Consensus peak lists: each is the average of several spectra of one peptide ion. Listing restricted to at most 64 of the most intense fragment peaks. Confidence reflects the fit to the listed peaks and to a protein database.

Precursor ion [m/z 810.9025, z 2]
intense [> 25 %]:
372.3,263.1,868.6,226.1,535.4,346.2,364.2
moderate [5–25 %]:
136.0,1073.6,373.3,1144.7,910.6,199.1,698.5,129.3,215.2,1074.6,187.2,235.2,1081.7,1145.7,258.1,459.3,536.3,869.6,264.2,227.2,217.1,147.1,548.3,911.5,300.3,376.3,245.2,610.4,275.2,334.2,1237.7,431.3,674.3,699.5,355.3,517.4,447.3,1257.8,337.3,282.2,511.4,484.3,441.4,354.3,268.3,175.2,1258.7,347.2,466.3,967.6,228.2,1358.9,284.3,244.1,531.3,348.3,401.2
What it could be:
* M[Oxidation]DTLAYVLYYPQK (very high)
Molecular formula: C76H113N15O22S; Monoisotopic mass: 1619.7905 Da; Backbone bonds with an ion: 10 of 12; Order not fixed by the main ion series: M1-D2, V7-L8
Ions assigned: 147.1 = y1 +K, 275.2 = y2 +Q, 372.3 = y3 +P, 535.4 = y4 +Y, 698.5 = y5 +Y, 910.6 = y7 +VL, 1073.6 = y8 +Y, 1144.7 = y9 +A, 1257.8 = y10 +L, 1358.9 = y11 +T, 263.1 = b2 +M[Oxidation]D, 364.2 = b3 +T, 548.3 = b5 +LA, 258.1 = y2-NH3, 354.3 = y3-H2O, 355.3 = y3-NH3, 517.4 = y4-H2O, 245.2 = b2-H2O, 346.2 = b3-H2O, 459.3 = b4-H2O, 235.2 = a2, 136.0 = imm. Y, 373.3 = y3 iso1, 536.3 = y4 iso1, 699.5 = y5 iso1, 911.5 = y7 iso1, 1074.6 = y8 iso1, 1145.7 = y9 iso1, 1258.7 = y10 iso1

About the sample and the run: Sample source (organism): Zea mays. Spectra were acquired by HCD fragmentation. Fragment m/z values are accurate only to about 0.5.